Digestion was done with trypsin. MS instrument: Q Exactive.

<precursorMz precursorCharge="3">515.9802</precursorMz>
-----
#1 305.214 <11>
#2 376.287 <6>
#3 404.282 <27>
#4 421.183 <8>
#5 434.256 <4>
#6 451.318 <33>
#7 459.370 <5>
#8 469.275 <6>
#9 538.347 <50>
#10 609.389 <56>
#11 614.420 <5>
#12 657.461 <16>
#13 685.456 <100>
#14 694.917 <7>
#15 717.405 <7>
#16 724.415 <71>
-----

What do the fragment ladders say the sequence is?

A neutral mass of 1544.919 Da follows from the precursor at m/z 515.9802 with charge 3+.

y ions in order from the C-terminus, measured from water plus a proton (19.018):
y1 451.318: +432.300 = K(+304.21)
y2 538.347: +87.029 = S
y3 609.389: +71.042 = A
y4 724.415: +115.026 = D
Difference between MH+ and the last y ion: 821.51 = unidentified residues

b ions read from the N-terminal end; the starting point is a proton (1.007):
b1 404.282: +403.275 = V with the terminal +304.21
b3 614.420: +210.138 = a mass that would fit L/I + P
b4 685.456: +71.036 = A

Between the cleavages of b 685.456 and y 724.415, by the precursor mass: 137.06 = H

What the steps support is [TMTpro]-V[210.138 Da]AHDASK[TMTpro]; they leave the rest open.

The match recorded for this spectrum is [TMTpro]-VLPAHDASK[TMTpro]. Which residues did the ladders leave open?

210.138: LP, 210.137 by calculation
Calculated mass 1544.917 Da; observed 1544.919 Da.

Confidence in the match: almost certain, 99%
Peak assignments:
mz,ion
305.214,cleaved tag
376.287,a1
404.282,b1
421.183,int PAHD
451.318,y1
469.275,b6++
538.347,y2
609.389,y3
614.420,b3
657.461,a4
685.456,b4
724.415,y4